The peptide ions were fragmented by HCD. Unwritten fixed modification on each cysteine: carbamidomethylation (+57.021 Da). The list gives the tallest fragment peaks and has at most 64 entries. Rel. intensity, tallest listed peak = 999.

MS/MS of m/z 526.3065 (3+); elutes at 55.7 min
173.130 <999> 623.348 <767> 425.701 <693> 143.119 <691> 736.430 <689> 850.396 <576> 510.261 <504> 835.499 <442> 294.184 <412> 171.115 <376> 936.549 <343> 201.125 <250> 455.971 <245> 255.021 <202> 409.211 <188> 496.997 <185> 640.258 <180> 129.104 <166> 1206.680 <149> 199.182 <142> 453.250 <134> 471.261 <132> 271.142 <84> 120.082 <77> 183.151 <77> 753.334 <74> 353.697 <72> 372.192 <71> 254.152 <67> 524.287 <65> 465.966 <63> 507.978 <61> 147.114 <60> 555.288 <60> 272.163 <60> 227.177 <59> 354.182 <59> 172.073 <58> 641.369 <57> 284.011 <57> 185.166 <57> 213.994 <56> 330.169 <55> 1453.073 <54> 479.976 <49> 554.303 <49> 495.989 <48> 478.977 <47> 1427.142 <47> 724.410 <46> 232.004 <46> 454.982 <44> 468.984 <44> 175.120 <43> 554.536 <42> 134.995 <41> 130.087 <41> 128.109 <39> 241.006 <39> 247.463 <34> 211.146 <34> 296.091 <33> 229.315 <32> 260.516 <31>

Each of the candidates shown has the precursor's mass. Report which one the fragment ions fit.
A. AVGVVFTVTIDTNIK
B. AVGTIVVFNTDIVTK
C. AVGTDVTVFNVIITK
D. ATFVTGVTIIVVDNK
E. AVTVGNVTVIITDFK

AVTVGNVTVIITDFK (E). The b and y ion matches total 2 for A, 2 for B, 2 for C, 1 for D and 12 for E.

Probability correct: 0.99
Fragment ions:
| m/z | ion |
|---|---|
| 120.08 | immonium F |
| 129.10 | y1-H2O |
| 130.09 | y1-NH3 |
| 143.12 | a2 |
| 147.11 | y1 |
| 171.12 | b2 |
| 172.07 | int GN |
| 173.13 | int VT-CO |
| 199.18 | int II-CO |
| 201.13 | int VT |
| 227.18 | int II |
| 254.15 | b3-H2O |
| 271.14 | int VGN |
| 272.16 | b3 |
| 294.18 | y2 |
| 330.17 | int ITD |
| 372.19 | int TVGN |
| 409.21 | y3 |
| 510.26 | y4 |
| 524.29 | b6-H2O |
| 623.35 | y5 |
| 641.37 | b7 |
| 724.41 | b8-H2O |
| 736.43 | y6 |
| 835.50 | y7 |
| 936.55 | y8 |
| 1206.68 | y11 |